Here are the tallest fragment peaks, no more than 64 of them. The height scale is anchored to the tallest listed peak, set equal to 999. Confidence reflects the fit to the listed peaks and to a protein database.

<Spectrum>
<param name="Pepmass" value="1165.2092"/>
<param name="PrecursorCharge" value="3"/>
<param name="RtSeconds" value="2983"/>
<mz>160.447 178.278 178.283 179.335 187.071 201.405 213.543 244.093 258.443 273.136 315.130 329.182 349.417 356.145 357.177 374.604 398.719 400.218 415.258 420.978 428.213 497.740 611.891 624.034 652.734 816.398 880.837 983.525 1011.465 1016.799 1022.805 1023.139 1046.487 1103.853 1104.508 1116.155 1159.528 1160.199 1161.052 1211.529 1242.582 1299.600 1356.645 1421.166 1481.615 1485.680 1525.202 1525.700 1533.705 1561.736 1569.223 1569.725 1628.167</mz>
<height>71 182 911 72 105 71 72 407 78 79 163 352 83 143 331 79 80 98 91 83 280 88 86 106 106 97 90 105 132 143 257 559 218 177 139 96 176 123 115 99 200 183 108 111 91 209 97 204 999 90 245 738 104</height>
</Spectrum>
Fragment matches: 187.071 [b2] | 244.093 [b3] | 329.182 [a4] | 356.145 [internal PEE] | 357.177 [b4] | 400.218 [a5] | 428.213 [b5] | 983.525 [y8] | 1011.465 [b10] | 1159.528 [p-NH3+++] | 1299.600 [y22++] | 1525.202 [y26-NH3++] | 1525.700 [y26-NH3++ iso1] | 1533.705 [y26++] | 1569.223 [y27++] | 1569.725 [y27++ iso1]
Peptide matches:
1) DAGIAPEEIDYINAHGTSTYYNDKYETMAIK - 0.60
2) other - 0.40
Observed mass: 3492.606 Da

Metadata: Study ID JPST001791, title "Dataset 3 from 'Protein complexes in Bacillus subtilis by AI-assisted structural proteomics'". Biological source: Bacillus subtilis subsp. subtilis str. 168. The sample: strain: 168; material: cells, soluble proteome; treatment: in-cell crosslinking with DSSO; extract: crosslinked peptides enriched by cation exchange and size exclusion chromatography. Digestion protease: trypsin. Acquired on Orbitrap Fusion Lumos.